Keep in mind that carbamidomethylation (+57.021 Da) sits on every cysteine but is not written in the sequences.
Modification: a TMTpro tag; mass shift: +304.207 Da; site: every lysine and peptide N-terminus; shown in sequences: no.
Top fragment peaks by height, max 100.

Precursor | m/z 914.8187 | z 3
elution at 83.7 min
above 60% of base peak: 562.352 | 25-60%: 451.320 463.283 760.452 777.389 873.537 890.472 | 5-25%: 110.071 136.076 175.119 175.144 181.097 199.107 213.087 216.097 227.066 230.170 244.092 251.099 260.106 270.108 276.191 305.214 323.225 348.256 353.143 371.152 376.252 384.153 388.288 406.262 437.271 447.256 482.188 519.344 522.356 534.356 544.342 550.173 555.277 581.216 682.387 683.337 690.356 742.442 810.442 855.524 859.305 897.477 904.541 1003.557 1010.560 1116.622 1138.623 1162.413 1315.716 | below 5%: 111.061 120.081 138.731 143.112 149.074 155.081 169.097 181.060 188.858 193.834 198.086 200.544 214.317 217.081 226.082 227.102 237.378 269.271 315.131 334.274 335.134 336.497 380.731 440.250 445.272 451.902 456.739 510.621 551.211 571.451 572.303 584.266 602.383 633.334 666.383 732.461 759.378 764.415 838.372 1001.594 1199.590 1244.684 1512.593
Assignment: ASVPTIQDQASAMQLSQCAK 0.99
PTMs: only the fixed ones
Share of listed intensity explained: 53%
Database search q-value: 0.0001
Organism: Mus musculus
Measured neutral mass: 2741.434 Da
Stretches of unproven order: P4-T5, S11-M13
Assignments:
mz,ion
181.097,int. PT-H2O
198.086,int. SQ-H2O
199.107,int. PT
216.097,int. SQ
244.092,int. QD
260.106,int. MQ
305.214,intact tag
315.131,int. DQA
348.256,a1
376.252,b1
440.250,int. PTIQ
445.272,b2-H2O
451.320,y1
463.283,b2
522.356,y2
534.356,a3
544.342,b3-H2O
555.277,int. PTIQD
562.352,b3
682.387,y3
683.337,int. PTIQDQ
732.461,a5
742.442,b5-H2O
760.452,b5
810.442,y4
855.524,b6-H2O
873.537,b6
897.477,y5
1001.594,b7
1010.560,y6
1116.622,b8
1138.623,y7
1244.684,b9
1315.716,b10

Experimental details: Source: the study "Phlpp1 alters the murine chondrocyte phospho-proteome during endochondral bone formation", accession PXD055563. Material from Mus musculus was analysed. Sample details: material: chondrocytes; extract: total protein (unenriched); fraction: 07. Proteins were digested with trypsin. The instrument in this experiment was Orbitrap Fusion Lumos.